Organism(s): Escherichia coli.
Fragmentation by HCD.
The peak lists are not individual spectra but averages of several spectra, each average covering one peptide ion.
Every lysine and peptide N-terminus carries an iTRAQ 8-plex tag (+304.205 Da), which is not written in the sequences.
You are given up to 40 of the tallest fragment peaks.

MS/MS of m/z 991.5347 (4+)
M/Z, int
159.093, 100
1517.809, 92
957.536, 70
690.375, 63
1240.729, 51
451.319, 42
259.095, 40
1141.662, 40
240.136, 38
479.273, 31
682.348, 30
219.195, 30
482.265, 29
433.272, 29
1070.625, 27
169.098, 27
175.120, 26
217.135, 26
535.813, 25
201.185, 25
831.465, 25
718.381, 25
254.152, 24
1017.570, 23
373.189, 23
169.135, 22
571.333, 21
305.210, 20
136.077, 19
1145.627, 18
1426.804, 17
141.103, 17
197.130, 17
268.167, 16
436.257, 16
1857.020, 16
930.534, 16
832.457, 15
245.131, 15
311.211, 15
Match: QAGEPLGIAVWPVGLDAEPAAVPFQQSVITAEIER
Match confidence: 90%
Chemical formula: C173[13C]7H284N45[15N]O54
Theoretical neutral mass: 3962.1096 Da
Intensity explained: 76%
Backbone bonds with an ion: 14 of 34
Annotation: y1 +R = 175.120; y6 = 718.381; y7 +I = 831.465; y8 +V = 930.534; y9 +S = 1017.570; y10 +Q = 1145.627; y13 +PFQ = 1517.809; b1 +Q = 433.272; b4 +AGE = 690.375; b7 +PLG = 957.536; b8 +I = 1070.625; b9 +A = 1141.662; b10 +V = 1240.729; b11 +W = 1426.804; int. PA-CO = 141.103; int. PA = 169.098; int. PV-CO = 169.135; int. PV = 197.130; int. PF-CO = 217.135; int. PAA = 240.136; int. PF = 245.131; int. PVG = 254.152; int. PLG = 268.167; int. PFQ = 373.189; int. PAAVP = 436.257; int. PVGLD = 482.265; immonium W = 159.093; tag ion = 305.210; y7 isotope = 832.457